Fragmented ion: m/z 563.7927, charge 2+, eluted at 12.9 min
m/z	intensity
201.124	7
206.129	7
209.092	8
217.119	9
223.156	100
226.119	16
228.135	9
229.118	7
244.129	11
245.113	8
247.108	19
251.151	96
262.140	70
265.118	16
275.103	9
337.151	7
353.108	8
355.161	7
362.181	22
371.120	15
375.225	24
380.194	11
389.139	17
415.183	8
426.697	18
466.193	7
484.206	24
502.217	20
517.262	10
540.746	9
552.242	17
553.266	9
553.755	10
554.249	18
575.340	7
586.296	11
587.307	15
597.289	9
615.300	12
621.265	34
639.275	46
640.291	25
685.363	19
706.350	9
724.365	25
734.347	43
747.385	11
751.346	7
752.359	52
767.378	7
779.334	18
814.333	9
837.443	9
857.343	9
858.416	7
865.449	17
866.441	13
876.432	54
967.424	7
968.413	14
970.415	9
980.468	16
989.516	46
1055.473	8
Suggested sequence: HLED[Carbamidomethyl]SLIDK, 90%
Modifications: carbamidomethylation on D4 | Formula: C48H79N13O18 | Theoretical neutral mass: 1125.5666 Da | Backbone bonds with an ion: 8 of 8 | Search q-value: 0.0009 | From protein: Apolipophorin isoform X1 (LOC113521068, A0A6J1X726) | Location: 477-485 | Taxon: Galleria mellonella | Observed mass: 1125.571 Da
Peak annotations:
| m/z | ion |
|---|---|
| 223.156 | a2 |
| 251.151 | b2 |
| 262.140 | y2 |
| 876.432 | y7 |
| 752.359 | b6 |
| 639.275 | b5 |
| 989.516 | y8 |
| 734.347 | b6-H2O |
| 621.265 | b5-H2O |
| 724.365 | a6 |
| 375.225 | y3 |
| 362.181 | b3-H2O |
| 502.217 | internal-LED[Carbamidomethyl]S |
| 865.449 | b7 |
| 552.242 | b4 |
| 980.468 | b8 |
| 244.129 | y2-H2O |
| 747.385 | y6 |
| 380.194 | b3 |
| 837.443 | a7 |
| 415.183 | internal-LED[Carbamidomethyl] |
| 245.113 | y2-NH3 |
| 858.416 | y7-H2O |
| 201.124 | internal-SL |
| 229.118 | internal-ID |
| 575.340 | y5 |

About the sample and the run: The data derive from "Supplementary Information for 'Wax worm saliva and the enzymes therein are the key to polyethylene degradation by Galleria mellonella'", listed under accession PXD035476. The origin of the sample is Galleria mellonella. Saliva diluted in Tris-Cl/NaCl/DTT/glycerol buffer; tryptic peptides separated on Easy-nLC 1000 with PepMap C18 (15 cm), 60 min gradient; Q Exactive HF, data-dependent top-15 HCD, positive mode; Sequest/Proteome Discoverer search. Recorded for this sample: material: saliva; time: larva; medium: beeswax. Proteolytic enzyme: trypsin. The experiment used Q Exactive HF as its mass spectrometer.